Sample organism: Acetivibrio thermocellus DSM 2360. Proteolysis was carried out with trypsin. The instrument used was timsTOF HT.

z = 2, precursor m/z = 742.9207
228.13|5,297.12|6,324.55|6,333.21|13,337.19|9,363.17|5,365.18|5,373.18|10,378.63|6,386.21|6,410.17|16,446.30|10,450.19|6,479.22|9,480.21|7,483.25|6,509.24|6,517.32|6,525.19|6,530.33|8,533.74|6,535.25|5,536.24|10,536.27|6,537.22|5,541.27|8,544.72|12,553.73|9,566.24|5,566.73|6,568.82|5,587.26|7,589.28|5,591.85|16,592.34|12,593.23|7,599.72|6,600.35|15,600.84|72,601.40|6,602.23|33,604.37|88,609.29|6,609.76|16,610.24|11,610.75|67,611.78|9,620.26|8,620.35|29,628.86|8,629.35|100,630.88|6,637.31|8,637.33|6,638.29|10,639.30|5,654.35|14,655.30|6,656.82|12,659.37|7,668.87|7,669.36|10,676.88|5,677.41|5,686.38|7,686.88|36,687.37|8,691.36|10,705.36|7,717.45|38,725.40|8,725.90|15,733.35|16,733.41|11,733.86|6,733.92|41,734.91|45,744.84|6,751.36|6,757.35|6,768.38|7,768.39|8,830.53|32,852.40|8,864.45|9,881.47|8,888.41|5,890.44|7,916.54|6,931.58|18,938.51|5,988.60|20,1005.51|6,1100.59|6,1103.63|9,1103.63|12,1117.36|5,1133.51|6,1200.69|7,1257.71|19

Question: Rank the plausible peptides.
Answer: LNGPN(+0.98)GTLIGTLSVK (0.98)

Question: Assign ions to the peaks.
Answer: y13++ = 629.35, y6 = 604.37, y12++ = 600.84, precursor-H2O++ = 733.92, y7 = 717.45, y8 = 830.53, y13-H2O++ = 620.35, y10 = 988.60, y13 = 1257.71, y9 = 931.58, y12-H2O++ = 591.85, y3 = 333.21, y12-NH3++ = 592.34, y11 = 1103.63, b6-H2O = 536.24, y4 = 446.30, b7-NH3 = 638.29, b9-NH3 = 864.45, b5-H2O = 479.22, b9 = 881.47, b8 = 768.39, b7-H2O = 637.31, b5-NH3 = 480.21, y14++ = 686.38, y12 = 1200.69, b8-NH3 = 751.36, b7 = 655.30, b4-NH3 = 365.18, b2 = 228.13, b10 = 938.51, b6-NH3 = 537.22

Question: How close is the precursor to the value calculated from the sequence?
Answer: The m/z calculates to 742.9196, so the error is +1.5 ppm.

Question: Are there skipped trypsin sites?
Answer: No.

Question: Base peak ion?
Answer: At m/z 629.35 the ion is y13++, which denotes the last 13 residues (GPNGTLIGTLSVK), charge 2+.